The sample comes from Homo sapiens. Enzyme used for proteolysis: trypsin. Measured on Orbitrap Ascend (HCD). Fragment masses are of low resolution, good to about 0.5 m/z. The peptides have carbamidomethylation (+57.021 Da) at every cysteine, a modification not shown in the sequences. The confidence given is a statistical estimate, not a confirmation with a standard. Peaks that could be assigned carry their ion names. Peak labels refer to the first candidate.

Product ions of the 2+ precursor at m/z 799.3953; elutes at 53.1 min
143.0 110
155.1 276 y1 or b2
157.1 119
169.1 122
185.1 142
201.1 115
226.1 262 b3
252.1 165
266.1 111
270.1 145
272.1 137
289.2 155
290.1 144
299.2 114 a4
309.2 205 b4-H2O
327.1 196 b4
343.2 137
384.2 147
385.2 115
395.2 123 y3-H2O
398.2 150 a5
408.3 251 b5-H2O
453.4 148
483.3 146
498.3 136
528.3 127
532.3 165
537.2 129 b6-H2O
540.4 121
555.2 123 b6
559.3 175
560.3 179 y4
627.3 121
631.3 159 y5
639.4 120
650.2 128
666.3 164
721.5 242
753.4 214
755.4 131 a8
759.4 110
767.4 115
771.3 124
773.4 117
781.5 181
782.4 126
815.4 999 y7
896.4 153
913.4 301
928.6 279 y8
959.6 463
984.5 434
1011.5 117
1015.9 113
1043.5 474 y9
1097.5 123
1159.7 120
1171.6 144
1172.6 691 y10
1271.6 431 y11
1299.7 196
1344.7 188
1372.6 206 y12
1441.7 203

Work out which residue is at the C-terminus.
That is lysine (K).

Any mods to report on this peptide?
Yes. Modification list: a heavy SILAC label on K15.

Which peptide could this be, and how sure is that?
{"GPATVEDLPSAFEEK[Label:13C(6)15N(2)]": "99%"}